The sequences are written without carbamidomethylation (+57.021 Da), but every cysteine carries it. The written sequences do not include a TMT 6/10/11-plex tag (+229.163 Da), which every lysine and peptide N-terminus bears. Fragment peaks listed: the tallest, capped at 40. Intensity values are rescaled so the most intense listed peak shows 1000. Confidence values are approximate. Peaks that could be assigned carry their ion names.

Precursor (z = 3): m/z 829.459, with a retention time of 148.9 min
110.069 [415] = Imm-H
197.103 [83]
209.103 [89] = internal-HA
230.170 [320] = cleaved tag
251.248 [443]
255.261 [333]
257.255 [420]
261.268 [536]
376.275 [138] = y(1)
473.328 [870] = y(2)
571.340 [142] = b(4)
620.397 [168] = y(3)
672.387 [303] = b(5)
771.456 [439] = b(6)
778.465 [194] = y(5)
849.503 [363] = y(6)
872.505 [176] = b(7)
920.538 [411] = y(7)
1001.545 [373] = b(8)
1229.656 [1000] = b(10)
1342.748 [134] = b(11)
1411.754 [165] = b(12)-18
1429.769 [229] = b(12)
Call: GLGNTVTELDISHAAGTFPK (almost certain)
Molecular formula: C105[13C]8H182N26[15N]2O34 | Calculated mass: 2485.3582 Da | Bond coverage: 14 of 19 | Protein match: DNA helicase MCM9 (MGAL_10B007533, A0A8B6C0A4) | Residues the ladder does not order: G1-N4, L9-D10, G16-T17

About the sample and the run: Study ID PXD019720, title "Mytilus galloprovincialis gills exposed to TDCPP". The biological source of the sample is Mytilus galloprovincialis. Digest: trypsin. Acquisition was done on LTQ Orbitrap Elite.